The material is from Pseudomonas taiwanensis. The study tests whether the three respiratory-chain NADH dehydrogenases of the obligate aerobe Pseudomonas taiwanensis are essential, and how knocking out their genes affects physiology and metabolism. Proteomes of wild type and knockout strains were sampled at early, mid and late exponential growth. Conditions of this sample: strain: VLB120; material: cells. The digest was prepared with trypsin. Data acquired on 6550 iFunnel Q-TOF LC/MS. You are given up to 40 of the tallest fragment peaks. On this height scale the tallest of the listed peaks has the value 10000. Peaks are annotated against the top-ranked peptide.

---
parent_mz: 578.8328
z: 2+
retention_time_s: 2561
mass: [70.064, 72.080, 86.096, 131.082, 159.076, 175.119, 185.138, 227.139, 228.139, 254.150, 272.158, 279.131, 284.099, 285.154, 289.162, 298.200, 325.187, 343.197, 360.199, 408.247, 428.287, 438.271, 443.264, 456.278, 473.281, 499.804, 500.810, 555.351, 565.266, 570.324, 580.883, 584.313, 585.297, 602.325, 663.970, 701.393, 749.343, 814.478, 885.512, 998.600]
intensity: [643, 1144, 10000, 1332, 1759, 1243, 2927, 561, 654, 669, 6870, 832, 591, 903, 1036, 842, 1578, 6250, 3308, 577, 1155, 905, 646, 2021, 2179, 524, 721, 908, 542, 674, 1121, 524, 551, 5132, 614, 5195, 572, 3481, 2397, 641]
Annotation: 175.119 = y(1) +R; 289.162 = y(2) +N; 360.199 = y(3) +A; 473.281 = y(4) +L; 602.325 = y(5) +E; 701.393 = y(6) +V; 814.478 = y(7) +L; 885.512 = y(8) +A; 443.264 = y(8)²⁺; 998.600 = y(9) +L; 499.804 = y(9)²⁺; 159.076 = b(2) +SA; 272.158 = b(3) +L; 343.197 = b(4) +A; 456.278 = b(5) +L; 555.351 = b(6) +V; 584.313 = y(5)-H2O; 585.297 = y(5)-NH3; 254.150 = b(3)-H2O; 325.187 = b(4)-H2O; 438.271 = b(5)-H2O; 131.082 = a(2); 428.287 = a(5); 570.324 = p-NH3²⁺; 72.080 = V immonium; 86.096 = L/I immonium
Peptide candidates:
1. SALALVELANR [confident]
Modifications: none | Formula: C50H89N15O16 | Theoretical neutral mass: 1155.6612 Da | Mass error: -8.7 ppm | Matched intensity: 84% | Bonds covered: 9 of 10 | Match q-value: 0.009 | Precursor neutral mass: 1155.651 Da | Peptide ends: one end was not made by the enzyme